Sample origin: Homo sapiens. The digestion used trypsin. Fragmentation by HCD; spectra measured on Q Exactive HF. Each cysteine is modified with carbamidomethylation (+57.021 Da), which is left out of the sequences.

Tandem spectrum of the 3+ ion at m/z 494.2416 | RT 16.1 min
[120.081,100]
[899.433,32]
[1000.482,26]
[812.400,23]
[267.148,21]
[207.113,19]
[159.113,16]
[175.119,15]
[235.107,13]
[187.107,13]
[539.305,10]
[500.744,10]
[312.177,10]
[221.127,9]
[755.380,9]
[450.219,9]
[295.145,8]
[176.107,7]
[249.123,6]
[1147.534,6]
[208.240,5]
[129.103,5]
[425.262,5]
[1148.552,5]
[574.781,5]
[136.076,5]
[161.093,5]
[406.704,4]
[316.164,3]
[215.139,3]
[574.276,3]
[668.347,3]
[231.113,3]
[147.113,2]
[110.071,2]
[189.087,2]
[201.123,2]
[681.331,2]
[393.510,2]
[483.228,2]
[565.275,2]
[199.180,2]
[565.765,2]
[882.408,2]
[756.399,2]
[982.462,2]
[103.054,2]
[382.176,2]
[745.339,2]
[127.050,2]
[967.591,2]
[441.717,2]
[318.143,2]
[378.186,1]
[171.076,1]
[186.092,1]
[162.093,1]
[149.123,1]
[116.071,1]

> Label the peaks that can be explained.
immonium H at 110.071, immonium F at 120.081, a2 at 159.113, int(TS-CO) at 161.093, int(TS-H2O) at 171.076, y1 at 175.119, b2 at 187.107, int(TS) at 189.087, int(SF-CO) at 207.113, int(FT-CO) at 221.127, int(FT-H2O) at 231.113, int(SF) at 235.107, int(FT) at 249.123, int(FF-CO) at 267.148, int(FF) at 295.145, y2 at 312.177, b3-H2O at 316.164, int(SFF) at 382.176, y7²⁺ at 406.704, y3 at 425.262, y8²⁺ at 450.219, y9²⁺ at 500.744, y4 at 539.305, y10-H2O²⁺ at 565.275, y10-NH3²⁺ at 565.765, y10²⁺ at 574.276, y5 at 668.347, y6 at 755.380, y7 at 812.400, y8-NH3 at 882.408, y8 at 899.433, y9-H2O at 982.462, y9 at 1000.482

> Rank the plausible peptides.
VSFFTSGSENLHR [0.99]

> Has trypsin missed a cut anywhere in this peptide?
It has none.